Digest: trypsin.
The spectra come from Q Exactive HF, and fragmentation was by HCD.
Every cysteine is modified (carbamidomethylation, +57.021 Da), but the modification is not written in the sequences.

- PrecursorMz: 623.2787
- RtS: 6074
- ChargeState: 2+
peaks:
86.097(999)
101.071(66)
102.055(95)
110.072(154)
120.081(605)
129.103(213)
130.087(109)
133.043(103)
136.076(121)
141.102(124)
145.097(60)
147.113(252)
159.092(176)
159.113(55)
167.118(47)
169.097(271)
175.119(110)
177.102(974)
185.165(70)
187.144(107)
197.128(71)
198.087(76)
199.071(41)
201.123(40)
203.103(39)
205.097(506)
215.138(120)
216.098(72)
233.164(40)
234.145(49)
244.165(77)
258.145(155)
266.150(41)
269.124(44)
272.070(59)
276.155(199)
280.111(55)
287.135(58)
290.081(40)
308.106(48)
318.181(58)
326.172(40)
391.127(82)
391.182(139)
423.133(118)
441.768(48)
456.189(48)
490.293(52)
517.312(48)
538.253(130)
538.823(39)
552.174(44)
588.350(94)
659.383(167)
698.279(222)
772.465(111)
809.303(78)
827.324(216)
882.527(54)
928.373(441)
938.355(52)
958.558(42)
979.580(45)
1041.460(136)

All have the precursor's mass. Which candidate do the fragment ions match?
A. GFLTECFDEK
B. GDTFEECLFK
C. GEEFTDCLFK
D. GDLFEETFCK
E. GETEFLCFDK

Option A. b and y ions matched: 10 for A, 1 for B, 1 for C, 1 for D and 1 for E.

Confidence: very strong
Interpreted peaks:
ion	m/z
imm(L/I)	86.097
a2	177.102
imm(F)	120.081
b2	205.097
y7	928.373
y1	147.113
y5	698.279
y6	827.324
y1-18	129.103
y2	276.155
y2-18	258.145
y3	391.182
y8	1041.460
y4	538.253
int(LT)	215.138
int(CFD)	423.133
y1-17	130.087
int(LT-28)	187.144
imm(C(cam))	133.043
imm(E)	102.055
int(TEC)	391.127
int(LT-18)	197.128
int(EC-18)	272.070
b3	318.181
int(CF-28)	280.111
int(CF)	308.106
int(ECFD)	552.174
int(EC)	290.081
Probably mixed in: QSAWLAAGSVVR/2 at m/z 622.84, with y1 175.119, b2 216.098, b3 287.135, y5 517.312, y6 588.350, y7 659.383, y8 772.465